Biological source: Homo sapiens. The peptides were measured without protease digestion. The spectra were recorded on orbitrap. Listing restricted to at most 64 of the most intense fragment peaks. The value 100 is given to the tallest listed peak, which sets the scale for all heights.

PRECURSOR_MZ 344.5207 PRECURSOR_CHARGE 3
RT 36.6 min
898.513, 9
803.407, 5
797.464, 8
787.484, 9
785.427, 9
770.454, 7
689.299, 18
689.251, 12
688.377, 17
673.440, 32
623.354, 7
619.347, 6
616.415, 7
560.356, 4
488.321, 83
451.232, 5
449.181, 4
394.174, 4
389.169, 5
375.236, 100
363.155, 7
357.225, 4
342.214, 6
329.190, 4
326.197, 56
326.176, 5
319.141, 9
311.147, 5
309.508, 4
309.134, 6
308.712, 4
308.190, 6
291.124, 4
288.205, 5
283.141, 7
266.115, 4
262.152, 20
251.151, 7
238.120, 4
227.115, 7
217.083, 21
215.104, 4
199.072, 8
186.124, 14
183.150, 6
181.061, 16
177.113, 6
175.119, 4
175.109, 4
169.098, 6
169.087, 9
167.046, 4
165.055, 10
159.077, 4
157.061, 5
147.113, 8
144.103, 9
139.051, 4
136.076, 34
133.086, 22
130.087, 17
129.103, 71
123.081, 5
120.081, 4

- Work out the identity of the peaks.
  217.08 → a2
288.21 → y2
308.71 → y5²⁺
357.23 → y3-H2O
375.24 → y3
488.32 → y4
616.42 → y5
673.44 → y6
770.45 → y7-NH3
787.48 → y7
898.51 → y8-H2O

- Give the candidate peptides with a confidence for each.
  DENGKISRL
Confidence: 99%

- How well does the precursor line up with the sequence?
  The calculated m/z is 344.5209, so the error is -0.4 ppm.

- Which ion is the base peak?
  For m/z 375.236, the assignment is y3: the last 3 residues (SRL), charge 1+.

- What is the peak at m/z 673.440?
  mz=673.440; ion=y6; description=the last 6 residues (GKISRL), charge 1+

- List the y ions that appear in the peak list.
  y2, y3, y4, y5, y6 and y7.